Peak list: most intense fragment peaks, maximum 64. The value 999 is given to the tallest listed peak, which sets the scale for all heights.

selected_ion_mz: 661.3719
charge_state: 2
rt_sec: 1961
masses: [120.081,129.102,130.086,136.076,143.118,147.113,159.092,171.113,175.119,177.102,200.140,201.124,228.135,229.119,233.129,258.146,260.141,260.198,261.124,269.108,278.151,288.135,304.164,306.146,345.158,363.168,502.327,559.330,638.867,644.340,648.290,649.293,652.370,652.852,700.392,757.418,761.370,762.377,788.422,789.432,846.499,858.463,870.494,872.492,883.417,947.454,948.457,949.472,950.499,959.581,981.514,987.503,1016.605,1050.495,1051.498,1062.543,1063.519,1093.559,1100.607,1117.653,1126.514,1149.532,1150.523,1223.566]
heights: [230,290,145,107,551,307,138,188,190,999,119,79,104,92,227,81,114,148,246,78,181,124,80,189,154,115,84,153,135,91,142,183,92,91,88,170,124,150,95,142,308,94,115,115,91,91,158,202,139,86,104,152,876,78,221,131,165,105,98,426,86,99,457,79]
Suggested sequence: [Carbamidomethyl]-FTGLSKEELLK
Assignment confidence: medium
Next best: none
Peak annotations: 120.08 -> imm(F); 129.10 -> y1-H2O; 130.09 -> y1-NH3; 143.12 -> internal GL-CO; 147.11 -> y1; 171.11 -> internal GL; 177.10 -> a1; 201.12 -> internal LS; 258.15 -> internal KE; 260.20 -> y2; 278.15 -> a2; 288.14 -> b2-H2O; 306.15 -> b2; 345.16 -> b3-H2O; 363.17 -> b3; 502.33 -> y4; 559.33 -> y10(2+); 652.37 -> p-H2O(2+); 846.50 -> y7; 949.47 -> b8; 959.58 -> y8; 1016.61 -> y9; 1062.54 -> b9; 1117.65 -> y10

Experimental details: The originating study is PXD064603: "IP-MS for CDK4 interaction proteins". Source species: Homo sapiens. Protein cleavage by trypsin. The instrument was Orbitrap Fusion Lumos, and the fragmentation method was HCD.